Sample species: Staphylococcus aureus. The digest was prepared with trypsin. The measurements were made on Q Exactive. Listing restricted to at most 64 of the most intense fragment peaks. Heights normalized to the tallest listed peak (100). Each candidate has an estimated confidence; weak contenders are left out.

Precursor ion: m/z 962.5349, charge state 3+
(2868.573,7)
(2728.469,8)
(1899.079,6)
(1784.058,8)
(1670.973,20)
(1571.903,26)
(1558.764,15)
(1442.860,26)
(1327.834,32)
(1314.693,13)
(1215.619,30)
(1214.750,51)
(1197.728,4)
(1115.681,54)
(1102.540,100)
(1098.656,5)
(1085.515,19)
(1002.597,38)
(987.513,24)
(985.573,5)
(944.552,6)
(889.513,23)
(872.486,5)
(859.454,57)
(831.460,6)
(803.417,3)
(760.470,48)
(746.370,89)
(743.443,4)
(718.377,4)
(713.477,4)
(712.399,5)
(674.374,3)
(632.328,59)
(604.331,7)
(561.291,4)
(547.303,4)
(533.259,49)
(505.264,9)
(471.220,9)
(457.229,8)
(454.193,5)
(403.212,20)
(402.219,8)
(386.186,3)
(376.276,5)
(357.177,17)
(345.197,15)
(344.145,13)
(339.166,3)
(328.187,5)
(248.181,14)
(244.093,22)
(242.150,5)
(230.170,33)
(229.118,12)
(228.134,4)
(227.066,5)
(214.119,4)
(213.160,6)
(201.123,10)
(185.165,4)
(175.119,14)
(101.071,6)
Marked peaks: 101.071 -> immonium Q, 175.119 -> y1, 185.165 -> int. IV-CO, 201.123 -> int. DI-CO, 213.160 -> int. IV, 214.119 -> int. VN, 228.134 -> int. NL, 229.118 -> int. DI, 230.170 -> tag ion, 242.150 -> int. LQ, 244.093 -> int. QD, 328.187 -> int. DIV, 344.145 -> int. VED, 345.197 -> b1, 357.177 -> int. LQD, 386.186 -> y3-NH3, 402.219 -> b2, 403.212 -> y3, 457.229 -> int. DIVE, 471.220 -> int. NLQD, 505.264 -> a3, 533.259 -> b3, 604.331 -> a4, 632.328 -> b4, 713.477 -> int. IIEK(+229.16), 718.377 -> a5, 743.443 -> y4-NH3, 746.370 -> b5, 760.470 -> y4, 831.460 -> a6, 859.454 -> b6, 872.486 -> y5-NH3, 889.513 -> y5, 985.573 -> y6-NH3, 987.513 -> b7, 1002.597 -> y6, 1085.515 -> b8-NH3, 1098.656 -> y7-NH3, 1102.540 -> b8, 1115.681 -> y7, 1197.728 -> y8-NH3, 1214.750 -> y8, 1215.619 -> b9, 1314.693 -> b10, 1327.834 -> y9, 1442.860 -> y10, 1558.764 -> b12, 1571.903 -> y11, 1670.973 -> y12, 1784.058 -> y13, 1899.079 -> y14
Possible peptides: {"(+229.16)-DGMVNLQDIVEDIVIIEK(+229.16)PMR": "near certain, 99%"}
Modified residues: a TMT 6/10/11-plex tag on the N-terminus and a TMT 6/10/11-plex tag on K18; Formula: C121[13C]8H219N29[15N]2O38S2; Monoisotopic mass: 2884.5808 Da; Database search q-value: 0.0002; From protein: DNA-binding protein (ylbN, W8TZV9); Residues: 109-129; Precursor neutral mass: 2884.583 Da; Residues whose order the peaks leave open: P19-M20